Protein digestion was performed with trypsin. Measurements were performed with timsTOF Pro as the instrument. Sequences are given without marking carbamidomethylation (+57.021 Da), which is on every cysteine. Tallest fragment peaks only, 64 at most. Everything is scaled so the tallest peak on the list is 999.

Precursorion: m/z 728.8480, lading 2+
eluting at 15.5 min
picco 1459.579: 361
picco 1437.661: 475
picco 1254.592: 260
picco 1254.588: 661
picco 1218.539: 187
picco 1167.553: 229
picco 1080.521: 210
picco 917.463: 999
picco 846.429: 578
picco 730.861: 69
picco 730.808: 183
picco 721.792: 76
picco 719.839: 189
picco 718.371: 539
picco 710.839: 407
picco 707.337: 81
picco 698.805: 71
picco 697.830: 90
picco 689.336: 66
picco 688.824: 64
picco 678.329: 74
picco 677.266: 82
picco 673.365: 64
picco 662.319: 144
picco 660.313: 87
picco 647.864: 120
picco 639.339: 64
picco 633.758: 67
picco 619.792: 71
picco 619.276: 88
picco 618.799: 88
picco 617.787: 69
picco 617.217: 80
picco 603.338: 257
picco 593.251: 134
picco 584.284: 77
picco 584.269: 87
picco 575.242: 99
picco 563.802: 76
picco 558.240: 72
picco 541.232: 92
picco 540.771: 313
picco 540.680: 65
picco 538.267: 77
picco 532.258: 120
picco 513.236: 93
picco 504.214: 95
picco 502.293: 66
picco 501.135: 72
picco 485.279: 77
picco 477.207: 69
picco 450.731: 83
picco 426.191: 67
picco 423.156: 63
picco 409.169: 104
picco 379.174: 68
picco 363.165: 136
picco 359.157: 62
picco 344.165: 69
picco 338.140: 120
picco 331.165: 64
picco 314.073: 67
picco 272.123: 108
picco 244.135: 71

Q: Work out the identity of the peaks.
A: 502.293 is y4, 603.338 is y5, 718.371 is y6, 846.429 is y7, 917.463 is y8, 1080.521 is y9, 540.771 is y9 2+, 1167.553 is y10, 584.284 is y10 2+, 1254.592 is y11, 678.329 is y12 2+, 485.279 is y4-NH3, 450.731 is y8-NH3 2+, 532.258 is y9-NH3 2+, 618.799 is y11-H2O 2+, 272.123 is b3-H2O, 359.157 is b4-H2O, 593.251 is b6-H2O, 719.839 is prec-H2O 2+, 363.165 is int. YAQ, 409.169 is int. SSYA

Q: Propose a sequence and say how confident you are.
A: TTSSYAQDTNQLK
Chance of being right: 0.99

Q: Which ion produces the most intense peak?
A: You are looking at y8 at m/z 917.463, which corresponds to the last 8 residues (AQDTNQLK), charge 1+.

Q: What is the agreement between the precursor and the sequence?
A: The error is -1.9 ppm, given a calculated m/z of 728.8494.